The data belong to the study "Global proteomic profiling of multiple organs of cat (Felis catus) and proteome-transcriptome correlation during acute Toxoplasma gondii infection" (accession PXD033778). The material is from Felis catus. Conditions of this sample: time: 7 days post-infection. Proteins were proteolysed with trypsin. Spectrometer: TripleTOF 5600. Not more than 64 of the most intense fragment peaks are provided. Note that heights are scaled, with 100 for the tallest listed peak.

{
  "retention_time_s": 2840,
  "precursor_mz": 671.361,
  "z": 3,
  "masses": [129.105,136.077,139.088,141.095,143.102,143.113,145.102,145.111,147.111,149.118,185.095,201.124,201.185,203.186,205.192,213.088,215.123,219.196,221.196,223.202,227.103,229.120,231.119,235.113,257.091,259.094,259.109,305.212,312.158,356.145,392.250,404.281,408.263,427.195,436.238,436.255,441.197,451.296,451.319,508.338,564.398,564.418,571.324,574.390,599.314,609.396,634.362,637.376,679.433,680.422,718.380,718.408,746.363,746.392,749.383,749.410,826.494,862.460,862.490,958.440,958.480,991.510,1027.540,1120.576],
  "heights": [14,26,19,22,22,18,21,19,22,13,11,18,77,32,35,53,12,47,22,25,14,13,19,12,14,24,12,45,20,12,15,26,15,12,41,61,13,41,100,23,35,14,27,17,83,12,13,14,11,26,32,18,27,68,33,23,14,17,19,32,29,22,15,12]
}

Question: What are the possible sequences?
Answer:
  (+304.21)-MYFPDVEFDIK(+304.21) - 90%

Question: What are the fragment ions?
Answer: 136.08 = imm(Y); 305.21 = whole tag; 312.16 = internal PDV; 408.26 = a_1; 436.26 = b_1; 441.20 = internal PDVE; 451.32 = y_1; 564.40 = y_2; 571.32 = a_2; 599.31 = b_2; 679.43 = y_3; 718.38 = a_3; 746.39 = b_3; 826.49 = y_4; 958.48 = b_5

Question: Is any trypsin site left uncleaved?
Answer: Zero missed sites.